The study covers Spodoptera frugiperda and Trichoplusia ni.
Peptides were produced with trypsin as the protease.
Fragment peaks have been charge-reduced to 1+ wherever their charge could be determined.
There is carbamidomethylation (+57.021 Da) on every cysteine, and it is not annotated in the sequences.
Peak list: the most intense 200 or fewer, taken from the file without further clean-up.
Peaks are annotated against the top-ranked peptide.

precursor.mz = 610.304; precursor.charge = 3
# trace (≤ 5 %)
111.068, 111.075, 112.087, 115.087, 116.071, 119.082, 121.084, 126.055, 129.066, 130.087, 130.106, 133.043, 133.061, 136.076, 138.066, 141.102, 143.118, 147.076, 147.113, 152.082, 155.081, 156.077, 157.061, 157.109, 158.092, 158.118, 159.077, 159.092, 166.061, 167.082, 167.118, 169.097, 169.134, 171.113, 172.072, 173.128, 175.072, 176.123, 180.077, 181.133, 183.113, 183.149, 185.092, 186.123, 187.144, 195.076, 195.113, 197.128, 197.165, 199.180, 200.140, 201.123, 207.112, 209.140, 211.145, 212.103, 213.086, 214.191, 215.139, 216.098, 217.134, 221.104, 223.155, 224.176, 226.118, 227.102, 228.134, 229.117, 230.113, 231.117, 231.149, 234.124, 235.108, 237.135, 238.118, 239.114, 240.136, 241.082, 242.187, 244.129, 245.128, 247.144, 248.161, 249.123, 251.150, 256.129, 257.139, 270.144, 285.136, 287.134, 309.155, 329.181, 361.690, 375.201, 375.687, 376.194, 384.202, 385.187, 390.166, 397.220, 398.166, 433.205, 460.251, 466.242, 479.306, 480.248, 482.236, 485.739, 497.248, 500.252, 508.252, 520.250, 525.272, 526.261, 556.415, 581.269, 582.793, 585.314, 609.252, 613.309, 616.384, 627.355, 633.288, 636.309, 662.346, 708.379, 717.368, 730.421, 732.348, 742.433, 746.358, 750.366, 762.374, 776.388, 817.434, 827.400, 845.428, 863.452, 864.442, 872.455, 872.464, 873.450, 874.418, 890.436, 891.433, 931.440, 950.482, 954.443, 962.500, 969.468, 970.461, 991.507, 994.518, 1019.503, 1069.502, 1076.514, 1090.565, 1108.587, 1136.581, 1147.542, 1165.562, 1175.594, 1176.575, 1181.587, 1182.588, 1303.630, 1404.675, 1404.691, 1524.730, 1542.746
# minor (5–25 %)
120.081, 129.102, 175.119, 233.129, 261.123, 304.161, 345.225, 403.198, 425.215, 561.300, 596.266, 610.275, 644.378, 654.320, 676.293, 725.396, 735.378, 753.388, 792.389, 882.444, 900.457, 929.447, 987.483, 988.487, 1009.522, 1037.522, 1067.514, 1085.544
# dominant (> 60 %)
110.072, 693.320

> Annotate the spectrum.
ion	m/z
imm H	110.072
y5	693.320
y1	175.119
imm F	120.081
b8	900.457
y2	304.161
b7	753.388
y6	792.389
a9	1009.522
b9	1037.522
b6	654.320
b8-H2O	882.444
y7	929.447
y4	596.266
a7	725.396
int(PY-CO)	233.129
b4	425.215
y5-NH3	676.293
int(PY)	261.123
b7-H2O	735.378
int(FH-CO)	257.139
imm H iso1	111.075
int(HV-CO)	209.140
int(PYE)	390.166
imm Y	136.076
b5	526.261
b6-H2O	636.309
int(TQ)	230.113
y1-NH3	158.092
y8	1076.514
int(SL)	201.123
a4	397.220
int(FH)	285.136
y3	433.205
b9-H2O	1019.503
a2	147.076
int(LH)	251.150
int(HTQV)	466.242
int(HV)	237.135
b2	175.072
int(HT)	239.114
int(TQ-H2O)	212.103
int(VFH)	384.202
imm F iso1	121.084
a8	872.464
y11	1404.691
b3-H2O	270.144
int(TQV)	329.181
int(QVF)	375.201
y1 iso1	176.123
int(SL-CO)	173.128
b5-H2O	508.252
imm R-NH3	112.087
y2-NH3	287.134
int(VP)	197.128
int(VP-CO)	169.134
int(LH-CO)	223.155
int(HVPY)	497.248
y12-H2O++	762.374
y1-H2O	157.109
y12-NH3	1524.730
int(QV)	228.134
y9	1175.594
int(QV-CO)	200.140
int(SL-H2O)	183.113
a10	1108.587
int(HT-H2O)	221.104
int(VF)	247.144
b10	1136.581
b2-H2O	157.061
int(TQ) iso1	231.117

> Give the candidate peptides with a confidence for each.
SSLHTQVFHVPYEER
How sure: firm

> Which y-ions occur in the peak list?
y1, y2, y3, y4, y5, y6, y7, y8, y9 and y11.

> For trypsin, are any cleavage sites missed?
No missed sites.

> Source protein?
SFRICE_000483 (SFRICE_000483, A0A2H1VH60, Spodoptera frugiperda), residues 70 to 84; it is shared, with other genes numbering 3.